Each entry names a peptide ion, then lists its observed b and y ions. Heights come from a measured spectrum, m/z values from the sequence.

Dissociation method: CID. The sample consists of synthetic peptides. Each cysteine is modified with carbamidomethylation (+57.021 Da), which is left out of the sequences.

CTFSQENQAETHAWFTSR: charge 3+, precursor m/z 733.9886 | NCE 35
262.151 = 50 y2
363.199 = 20 y3
409.154 = 50 b3
452.725 = 30 y7^2
496.186 = 30 b4
503.249 = 50 y8^2
510.267 = 40 y4
567.770 = 20 y9^2
603.289 = 80 y10^2
624.245 = 30 b5
667.318 = 40 y11^2
696.346 = 70 y5
724.339 = 270 y12^2
752.810 = 10 b13^2
753.287 = 20 b6
767.383 = 60 y6
788.861 = 380 y13^2
852.890 = 210 y14^2
867.330 = 10 b7
896.406 = 799 y15^2
904.442 = 30 y7
969.907 = 999 b16^2
995.389 = 10 b8
1005.490 = 30 y8
1020.464 = 60 y17^2
1134.533 = 20 y9

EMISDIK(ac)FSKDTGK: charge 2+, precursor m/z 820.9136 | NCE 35
261.090 = 100 b2
305.182 = 370 y3
374.174 = 40 b3
420.209 = 200 y4
430.215 = 10 b7^2
461.206 = 20 b4
476.759 = 40 y8^2
503.749 = 30 b8^2
533.301 = 230 y9^2
548.304 = 160 y5
576.233 = 150 b5
590.814 = 70 y10^2
634.330 = 529 y11^2
635.336 = 509 y6
668.826 = 10 b11^2
689.317 = 80 b6
690.872 = 659 y12^2
719.350 = 10 b12^2
747.861 = 50 b13^2
756.392 = 370 y13^2
782.404 = 909 y7
859.423 = 100 b7
952.510 = 999 y8
1006.491 = 110 b8
1065.594 = 619 y9
1093.523 = 50 b9
1180.621 = 340 y10
1221.618 = 60 b10
1267.653 = 699 y11
1336.645 = 579 b11
1380.737 = 140 y12
1437.693 = 140 b12
1494.714 = 120 b13

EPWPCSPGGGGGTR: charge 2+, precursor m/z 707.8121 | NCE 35
333.188 = 20 y3
390.210 = 20 y4
413.182 = 30 b3
447.231 = 40 y5
501.725 = 999 y11^2
504.252 = 30 y6
561.274 = 40 y7
594.764 = 400 y12^2
643.291 = 40 y13^2
658.327 = 410 y8
670.265 = 20 b5
745.359 = 220 y9
905.389 = 30 y10
1002.442 = 250 y11
1188.521 = 10 y12